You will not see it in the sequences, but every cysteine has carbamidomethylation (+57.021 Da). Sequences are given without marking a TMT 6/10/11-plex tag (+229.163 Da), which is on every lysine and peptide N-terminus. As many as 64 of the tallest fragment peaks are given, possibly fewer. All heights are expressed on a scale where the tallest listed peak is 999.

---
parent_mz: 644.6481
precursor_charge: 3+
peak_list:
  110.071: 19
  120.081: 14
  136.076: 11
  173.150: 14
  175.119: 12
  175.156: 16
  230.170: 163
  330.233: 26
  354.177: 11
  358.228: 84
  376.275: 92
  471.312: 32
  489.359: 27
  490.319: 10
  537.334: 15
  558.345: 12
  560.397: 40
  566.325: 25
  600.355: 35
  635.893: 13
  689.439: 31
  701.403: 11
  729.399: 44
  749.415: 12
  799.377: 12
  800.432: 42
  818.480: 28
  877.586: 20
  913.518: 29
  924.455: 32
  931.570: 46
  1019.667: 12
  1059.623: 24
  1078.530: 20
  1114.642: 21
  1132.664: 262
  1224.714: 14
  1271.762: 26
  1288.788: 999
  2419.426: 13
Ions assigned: 566.325: b3 +HAQ | 924.455: b6 +PTC | 1078.530: b8 +PG | 110.071: immonium H | 136.076: immonium Y | 230.170: tag ion
Matches: {"HAQPTCPGAQLCTVY": "60%"}
Measured neutral mass: 1930.922 Da

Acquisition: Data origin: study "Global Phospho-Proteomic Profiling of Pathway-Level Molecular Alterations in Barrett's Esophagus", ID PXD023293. Source organism: Homo sapiens. Experimental condition: material: esophageal biopsy; multiplexed: Barrett's esophagus, paired adjacent normal and non-Barrett's control biopsies. Digestion enzyme: trypsin. The instrument used was Q Exactive HF-X. Fragment m/z values are singly charged equivalents where a charge could be assigned, and as recorded otherwise.